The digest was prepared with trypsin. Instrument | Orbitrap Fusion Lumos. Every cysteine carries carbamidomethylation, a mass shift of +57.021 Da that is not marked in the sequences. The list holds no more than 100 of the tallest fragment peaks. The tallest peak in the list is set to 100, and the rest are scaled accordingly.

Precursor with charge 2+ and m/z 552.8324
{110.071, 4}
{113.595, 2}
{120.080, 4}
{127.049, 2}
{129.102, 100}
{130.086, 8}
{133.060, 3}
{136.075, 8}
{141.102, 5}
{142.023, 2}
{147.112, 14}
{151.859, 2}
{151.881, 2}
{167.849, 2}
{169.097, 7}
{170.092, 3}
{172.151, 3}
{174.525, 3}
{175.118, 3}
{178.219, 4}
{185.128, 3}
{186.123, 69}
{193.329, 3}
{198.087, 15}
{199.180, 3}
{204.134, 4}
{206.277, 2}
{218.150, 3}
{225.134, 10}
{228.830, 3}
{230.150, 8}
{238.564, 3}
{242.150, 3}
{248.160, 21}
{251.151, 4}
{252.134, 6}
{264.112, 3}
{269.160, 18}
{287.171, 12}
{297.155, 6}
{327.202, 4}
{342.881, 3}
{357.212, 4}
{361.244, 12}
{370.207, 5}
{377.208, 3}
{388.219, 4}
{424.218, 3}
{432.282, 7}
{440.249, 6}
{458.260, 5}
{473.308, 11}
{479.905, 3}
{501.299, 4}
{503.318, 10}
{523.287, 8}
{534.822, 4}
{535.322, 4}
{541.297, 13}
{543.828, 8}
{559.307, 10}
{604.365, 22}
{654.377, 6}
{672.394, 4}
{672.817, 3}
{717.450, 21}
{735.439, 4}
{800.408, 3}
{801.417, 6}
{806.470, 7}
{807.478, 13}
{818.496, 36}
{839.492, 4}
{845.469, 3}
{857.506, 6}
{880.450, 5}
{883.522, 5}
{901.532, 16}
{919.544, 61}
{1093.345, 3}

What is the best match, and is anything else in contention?
- GKTTLTAAITK: 0.99

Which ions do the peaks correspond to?
129.102 = y1-H2O, 130.086 = y1-NH3, 147.112 = y1, 169.097 = b2-NH3, 185.128 = int(AI), 186.123 = b2, 230.150 = y2-H2O, 242.150 = b5-H2O++, 248.160 = y2, 269.160 = b3-H2O, 287.171 = b3, 357.212 = int(LTAA), 361.244 = y3, 370.207 = b4-H2O, 388.219 = b4, 432.282 = y4, 473.308 = a5, 501.299 = b5, 503.318 = y5, 543.828 = precursor-H2O++, 604.365 = y6, 717.450 = y7, 818.496 = y8, 839.492 = b9-H2O, 857.506 = b9, 901.532 = y9-H2O, 919.544 = y9

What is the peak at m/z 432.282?
The ion y4 accounts for m/z 432.282: the last 4 residues (AITK), charge 1+.

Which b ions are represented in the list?
b2, b3, b4, b5 and b9.